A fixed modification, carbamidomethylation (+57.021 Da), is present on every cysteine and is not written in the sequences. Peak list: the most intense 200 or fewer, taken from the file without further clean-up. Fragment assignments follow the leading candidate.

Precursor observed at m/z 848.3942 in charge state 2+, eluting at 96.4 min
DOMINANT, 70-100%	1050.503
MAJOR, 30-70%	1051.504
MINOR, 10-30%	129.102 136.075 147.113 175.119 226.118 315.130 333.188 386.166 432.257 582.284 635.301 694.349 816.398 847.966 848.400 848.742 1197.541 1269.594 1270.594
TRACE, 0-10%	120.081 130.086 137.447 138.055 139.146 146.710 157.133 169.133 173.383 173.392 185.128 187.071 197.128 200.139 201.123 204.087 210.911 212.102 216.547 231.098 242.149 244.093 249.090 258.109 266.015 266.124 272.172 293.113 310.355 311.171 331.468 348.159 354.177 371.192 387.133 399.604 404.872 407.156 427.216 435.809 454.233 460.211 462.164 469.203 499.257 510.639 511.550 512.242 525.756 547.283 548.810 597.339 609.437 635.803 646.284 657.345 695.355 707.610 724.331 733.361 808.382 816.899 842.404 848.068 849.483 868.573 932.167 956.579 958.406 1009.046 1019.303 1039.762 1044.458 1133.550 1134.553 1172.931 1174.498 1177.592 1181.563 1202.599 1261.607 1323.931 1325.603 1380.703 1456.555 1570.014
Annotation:
  175.12 y1 +R
  333.19 y3 +SA
  432.26 y4 +V
  547.28 y5 +D
  694.35 y6 +F
  1050.50 y9 +PCV
  525.76 y9(2+)
  1197.54 y10 +M(ox)
  1325.60 y11 +Q
  185.13 b2 +IA
  242.15 b3 +G
  371.19 b4 +E
  499.26 b5 +Q
  646.28 b6 +M(ox)
  1261.61 y11-CH4SO
  582.28 b6-CH4SO
  157.13 a2
  816.40 prec-CH4SO(2+)
  848.40 prec(2+)
  258.11 int AGE
  315.13 int GEQ
  386.17 int AGEQ
  462.16 int GEQM(ox)
  120.08 F immonium
  695.36 y6 isotope
  816.90 prec-CH4SO(2+) isotope
  1051.50 y9 isotope
Peptide candidates:
1. IAGEQM(ox)PCVFDVSAR - 99%
Modified residues: oxidation on M6
Calculated monoisotopic mass: 1694.7756 Da
Precursor error: -1.0 ppm
Bond coverage: 10 of 14
Residues the ladder does not order: I1-A2, P7-V9, S13-A14

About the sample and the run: Recorded for this sample: organism: human gut microbiota; material: fecal microbes (stool). For digestion, trypsin was used. Measured on Orbitrap Fusion (HCD).